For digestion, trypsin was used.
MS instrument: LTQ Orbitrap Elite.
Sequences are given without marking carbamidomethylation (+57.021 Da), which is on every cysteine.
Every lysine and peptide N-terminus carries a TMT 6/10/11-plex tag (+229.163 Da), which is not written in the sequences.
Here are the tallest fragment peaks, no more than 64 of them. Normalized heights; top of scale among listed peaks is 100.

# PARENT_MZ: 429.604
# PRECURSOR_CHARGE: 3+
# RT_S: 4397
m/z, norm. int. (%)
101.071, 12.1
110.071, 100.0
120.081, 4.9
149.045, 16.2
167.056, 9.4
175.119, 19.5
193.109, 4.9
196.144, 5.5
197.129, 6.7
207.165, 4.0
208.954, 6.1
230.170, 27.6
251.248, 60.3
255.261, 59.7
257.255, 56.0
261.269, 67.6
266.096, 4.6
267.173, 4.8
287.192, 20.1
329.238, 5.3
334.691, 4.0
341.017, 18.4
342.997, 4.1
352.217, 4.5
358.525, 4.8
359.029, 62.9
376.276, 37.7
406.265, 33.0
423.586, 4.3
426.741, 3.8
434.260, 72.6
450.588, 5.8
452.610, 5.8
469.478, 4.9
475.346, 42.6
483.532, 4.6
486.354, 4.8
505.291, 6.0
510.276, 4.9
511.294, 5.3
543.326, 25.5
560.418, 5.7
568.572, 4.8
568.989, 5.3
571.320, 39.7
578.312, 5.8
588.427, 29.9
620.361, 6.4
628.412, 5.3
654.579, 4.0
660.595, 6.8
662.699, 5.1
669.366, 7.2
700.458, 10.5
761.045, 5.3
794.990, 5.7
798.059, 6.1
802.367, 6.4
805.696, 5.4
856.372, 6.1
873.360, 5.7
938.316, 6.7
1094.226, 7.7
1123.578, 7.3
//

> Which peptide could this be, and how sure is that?
GFHQLVK, confident

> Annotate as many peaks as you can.
* 101.071 = imm. Q
* 110.071 = imm. H
* 120.081 = imm. F
* 230.170 = intact tag
* 287.192 = b1
* 376.276 = y1
* 406.265 = a2
* 434.260 = b2
* 475.346 = y2
* 543.326 = a3
* 571.320 = b3
* 588.427 = y3

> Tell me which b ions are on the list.
b1, b2 and b3.